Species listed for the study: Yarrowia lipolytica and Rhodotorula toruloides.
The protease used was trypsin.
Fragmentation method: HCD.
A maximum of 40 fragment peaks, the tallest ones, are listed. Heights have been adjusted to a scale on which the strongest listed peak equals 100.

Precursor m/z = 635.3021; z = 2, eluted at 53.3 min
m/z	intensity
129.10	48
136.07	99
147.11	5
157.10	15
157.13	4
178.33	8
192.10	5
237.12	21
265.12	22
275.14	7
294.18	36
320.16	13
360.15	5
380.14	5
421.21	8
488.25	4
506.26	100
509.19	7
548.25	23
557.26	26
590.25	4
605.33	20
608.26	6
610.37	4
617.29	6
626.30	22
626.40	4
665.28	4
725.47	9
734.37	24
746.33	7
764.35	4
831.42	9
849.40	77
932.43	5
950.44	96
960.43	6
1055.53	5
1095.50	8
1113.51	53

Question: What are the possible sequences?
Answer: GVYTDEVPDFK (confidence 99%)

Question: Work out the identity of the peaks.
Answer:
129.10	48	a2
136.07	99	imm Y
147.11	5	y1
157.10	15	b2
157.13	4	unassigned
178.33	8	unassigned
192.10	5	unassigned
237.12	21	int(YT-28)
265.12	22	int(YT)
275.14	7	unassigned
294.18	36	y2
320.16	13	b3
360.15	5	int(PDF)
380.14	5	int(YTD)
421.21	8	b4
488.25	4	y4-18
506.26	100	y4
509.19	7	int(YTDE)
548.25	23	y9-18(2+)
557.26	26	y9(2+)
590.25	4	unassigned
605.33	20	y5
608.26	6	unassigned
610.37	4	unassigned
617.29	6	unassigned
626.30	22	precursor-18(2+)
626.40	4	unassigned
665.28	4	b6
725.47	9	unassigned
734.37	24	y6
746.33	7	b7-18
764.35	4	b7
831.42	9	unassigned
849.40	77	y7
932.43	5	y8-18
950.44	96	y8
960.43	6	unassigned
1055.53	5	unassigned
1095.50	8	y9-18
1113.51	53	y9